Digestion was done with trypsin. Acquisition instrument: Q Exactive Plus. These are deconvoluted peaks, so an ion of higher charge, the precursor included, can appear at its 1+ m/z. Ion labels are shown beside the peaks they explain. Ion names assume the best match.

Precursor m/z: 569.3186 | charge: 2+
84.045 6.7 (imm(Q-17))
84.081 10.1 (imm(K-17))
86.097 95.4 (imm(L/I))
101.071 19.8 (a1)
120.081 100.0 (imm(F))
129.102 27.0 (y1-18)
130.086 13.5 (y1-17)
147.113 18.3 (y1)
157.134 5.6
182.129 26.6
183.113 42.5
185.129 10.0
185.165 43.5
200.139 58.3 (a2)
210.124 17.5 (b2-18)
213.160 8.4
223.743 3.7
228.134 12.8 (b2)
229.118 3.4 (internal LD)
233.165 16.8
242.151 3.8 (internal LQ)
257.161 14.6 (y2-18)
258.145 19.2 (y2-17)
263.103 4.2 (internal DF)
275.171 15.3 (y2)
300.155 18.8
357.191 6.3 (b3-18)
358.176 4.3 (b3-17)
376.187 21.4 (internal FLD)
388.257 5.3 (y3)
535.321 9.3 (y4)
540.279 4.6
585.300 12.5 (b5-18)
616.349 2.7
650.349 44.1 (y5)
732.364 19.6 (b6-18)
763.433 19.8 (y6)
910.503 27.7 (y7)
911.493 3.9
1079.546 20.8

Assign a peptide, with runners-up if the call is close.
QVFLDFLQK
Assignment confidence: almost certain
Next best: none close

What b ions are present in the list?
b2.

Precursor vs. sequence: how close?
Error -0.3 ppm vs. calculated m/z 569.3188.